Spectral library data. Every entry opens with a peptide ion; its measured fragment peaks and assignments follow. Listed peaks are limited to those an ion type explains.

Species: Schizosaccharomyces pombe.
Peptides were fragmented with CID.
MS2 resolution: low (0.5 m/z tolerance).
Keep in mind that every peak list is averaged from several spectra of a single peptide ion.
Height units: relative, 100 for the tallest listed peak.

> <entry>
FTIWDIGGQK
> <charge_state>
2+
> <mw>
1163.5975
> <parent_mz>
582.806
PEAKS
221.2 10 = a2
231.2 8 = b2-18
249.1 14 = b2
332.2 5 = y3
344.2 20 = b3-18
389.3 17 = y4
458.9 28 = y8^2
502.4 20 = y5
503.3 4 = y5 13C
520.2 4 = a4
548.3 11 = b4
617.3 46 = y6
618.3 9 = y6 13C
645.4 4 = b5-18
663.3 9 = b5
758.4 4 = b6-18
776.3 6 = b6
803.4 100 = y7
804.4 34 = y7 13C
833.4 4 = b7
916.5 82 = y8
917.5 23 = y8 13C
1017.5 4 = y9
1018.4 7 = b9
//
Confidence in the match: confident

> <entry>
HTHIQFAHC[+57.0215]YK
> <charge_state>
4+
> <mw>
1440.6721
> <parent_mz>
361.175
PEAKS
110.1 23 = immonium H
309.4 50 = b5^2
324.9 75 = b8^3
340.0 39 = y5^2
376.2 32 = b3
382.9 42 = b6^2
413.4 100 = y6^2
418.4 36 = b7^2
470.3 81 = y3
477.5 58 = y7^2
607.3 20 = y4
//
Confidence in the match: confident

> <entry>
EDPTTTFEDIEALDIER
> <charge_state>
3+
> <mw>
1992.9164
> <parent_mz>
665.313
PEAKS
304.1 15 = y2
417.3 20 = y3
532.4 100 = y4
533.3 18 = y4 13C
544.2 14 = b5
575.3 13 = b10^2
601.9 12 = y10^2
630.8 20 = b11-18^2
639.7 27 = b11^2
645.4 63 = y5
646.5 17 = y5 13C
675.6 41 = y11^2 or b12^2
716.4 49 = y6
717.5 14 = y6 13C
723.0 22 = b13-18^2
726.1 28 = y12^2
732.0 64 = b13^2
792.5 13 = b7
845.6 52 = y7
846.5 21 = y7 13C
875.7 19 = y15^2
910.8 13 = b16^2
921.5 12 = b8
1036.4 16 = b9
1149.6 13 = b10
1349.6 20 = b12 or y11
//
Confidence in the match: confident

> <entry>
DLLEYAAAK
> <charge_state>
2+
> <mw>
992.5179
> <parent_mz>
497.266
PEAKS
201.0 30 = a2
218.2 3 = y2
229.1 28 = b2
289.2 4 = y3
324.2 3 = b3-18
342.2 13 = b3
360.3 6 = y4
383.3 11 = y7^2
453.2 4 = b4-18
471.2 9 = b4
488.3 23 = precursor-18^2
523.3 26 = y5
524.4 3 = y5 13C
652.3 72 = y6
653.2 6 = y6 13C
705.2 4 = b6
765.3 100 = y7
766.4 8 = y7 13C
776.4 6 = b7
847.4 4 = b8
//
Confidence in the match: confident

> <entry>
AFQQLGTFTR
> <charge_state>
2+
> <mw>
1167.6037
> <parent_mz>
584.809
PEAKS
276.2 10 = y2
347.2 5 = b3
423.3 16 = y3
424.3 6 = y3 13C
458.2 10 = b4-17
467.0 25 = y8-18^2
475.7 22 = y8^2
524.4 19 = y4
549.6 15 = y9^2
563.3 36 = y5-18
564.2 14 = y5-18 13C
571.4 8 = b5-17
575.7 100 = precursor-18^2
645.4 9 = b6
694.4 20 = y6
822.5 25 = y7
823.5 7 = y7 13C
950.5 8 = y8
//
Confidence in the match: confident